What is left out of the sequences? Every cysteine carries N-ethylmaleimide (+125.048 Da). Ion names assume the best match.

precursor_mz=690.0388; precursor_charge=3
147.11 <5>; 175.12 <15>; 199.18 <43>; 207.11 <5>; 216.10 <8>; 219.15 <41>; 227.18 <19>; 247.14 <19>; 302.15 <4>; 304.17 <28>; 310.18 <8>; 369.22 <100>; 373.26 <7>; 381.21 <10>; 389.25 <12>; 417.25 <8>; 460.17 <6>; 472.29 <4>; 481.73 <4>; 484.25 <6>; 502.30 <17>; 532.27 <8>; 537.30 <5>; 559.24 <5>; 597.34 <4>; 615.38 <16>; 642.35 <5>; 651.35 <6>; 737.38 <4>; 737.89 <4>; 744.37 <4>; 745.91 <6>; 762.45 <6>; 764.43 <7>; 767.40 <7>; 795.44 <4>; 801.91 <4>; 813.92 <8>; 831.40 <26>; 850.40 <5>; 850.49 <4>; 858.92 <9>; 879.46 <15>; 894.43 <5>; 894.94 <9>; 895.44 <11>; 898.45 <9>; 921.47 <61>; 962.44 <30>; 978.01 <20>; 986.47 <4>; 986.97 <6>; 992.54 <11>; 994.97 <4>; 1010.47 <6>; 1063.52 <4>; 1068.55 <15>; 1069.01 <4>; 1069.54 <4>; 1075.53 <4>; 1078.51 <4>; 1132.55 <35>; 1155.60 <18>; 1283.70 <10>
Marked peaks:
mz,ion
147.11,y1 +K
310.18,y2 +Y
381.21,y3 +A
537.30,y5 +GV
651.35,y6 +N
764.43,y7 +I
879.46,y8 +D
992.54,y9 +L
1155.60,y10 +Y
1283.70,y11 +K
642.35,y11 2+
813.92,y14 2+ +EDV
921.47,y16 2+ +SQ
978.01,y17 2+ +L
227.18,b2 +IL
199.18,a2
460.17,internal SQED
Possible identities:
- ILSQEDVKYLDINGVAYK, 0.99
Mods: none
Precursor error: +2.8 ppm
Explained intensity: 32%
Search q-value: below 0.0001
Protein match: UDP-glucose:glycoprotein glucosyltransferase (Uggt, Q09332)
Organism: Drosophila melanogaster
Neutral mass: 2067.095 Da
Stretches of unproven order: S3-Q4, E5-V7, G14-V15
Further peaks fit a co-eluting peptide: FVGLMSM(+15.99)IDPPR (2+), giving y1 175.12, b2 247.14, b3 304.17, y3 369.22, b4 417.25, y4 484.25, y5 597.34, y6 744.37, y7 831.40, b8 895.44, y8 962.44, b9 1010.47, y9 1075.53, y10 1132.55

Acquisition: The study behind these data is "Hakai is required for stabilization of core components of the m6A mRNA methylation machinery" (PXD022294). Origin (species): Drosophila melanogaster. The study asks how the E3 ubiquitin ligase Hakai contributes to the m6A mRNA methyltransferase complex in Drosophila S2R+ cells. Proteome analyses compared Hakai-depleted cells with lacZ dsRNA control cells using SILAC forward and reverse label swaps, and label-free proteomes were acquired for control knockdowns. Experimental condition: strain: S2R+; material: cells; genotype: control knockdown (lacZ dsRNA). The protein sample was treated with trypsin for digestion. The fragmentation method was HCD, and the measurements were made on Q Exactive Plus.